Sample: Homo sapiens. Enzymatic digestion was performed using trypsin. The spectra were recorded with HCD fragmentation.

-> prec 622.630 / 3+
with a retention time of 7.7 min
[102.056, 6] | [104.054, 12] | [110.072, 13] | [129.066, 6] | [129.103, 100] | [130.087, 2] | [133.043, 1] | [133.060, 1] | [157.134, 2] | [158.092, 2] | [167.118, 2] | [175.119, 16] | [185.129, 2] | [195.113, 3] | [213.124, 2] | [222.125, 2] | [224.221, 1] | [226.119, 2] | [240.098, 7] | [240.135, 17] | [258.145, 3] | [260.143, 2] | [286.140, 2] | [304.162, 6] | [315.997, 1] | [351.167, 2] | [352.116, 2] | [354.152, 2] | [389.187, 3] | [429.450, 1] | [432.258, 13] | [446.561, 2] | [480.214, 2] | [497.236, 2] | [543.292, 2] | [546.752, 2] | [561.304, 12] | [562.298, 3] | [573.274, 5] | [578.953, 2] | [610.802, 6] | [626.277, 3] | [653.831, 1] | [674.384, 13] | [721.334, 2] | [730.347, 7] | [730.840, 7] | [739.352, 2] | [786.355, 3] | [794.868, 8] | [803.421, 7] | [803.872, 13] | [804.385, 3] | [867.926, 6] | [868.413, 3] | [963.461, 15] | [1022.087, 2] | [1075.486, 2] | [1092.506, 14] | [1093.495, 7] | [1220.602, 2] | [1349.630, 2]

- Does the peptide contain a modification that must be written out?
  Yes, the peptide is modified: carbamidomethylation on C8.

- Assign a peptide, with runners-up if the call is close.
  MKEQEKEC[Carbamidomethyl]ELEKER (99%)

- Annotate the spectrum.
  240.135: internal KE-H2O | 175.119: y1 | 963.461: y7 | 1092.506: y8 | 432.258: y3 | 674.384: y5 | 803.872: y12++ | 561.304: y4 | 104.054: immonium M | 794.868: y12-H2O++ | 803.421: y6 | 730.840: y11-NH3++ | 730.347: y11-H2O++ | 102.056: immonium E | 610.802: y9++ | 867.926: y13++ | 304.162: y2 | 389.187: b3 | 258.145: internal KE | 1349.630: y10 | 1220.602: y9 | 260.143: b2 | 1075.486: y8-NH3 | 546.752: y8++ | 158.092: y1-NH3 | 543.292: y4-H2O | 578.953: y13+++ | 739.352: y11++ | 133.043: immonium C(cam)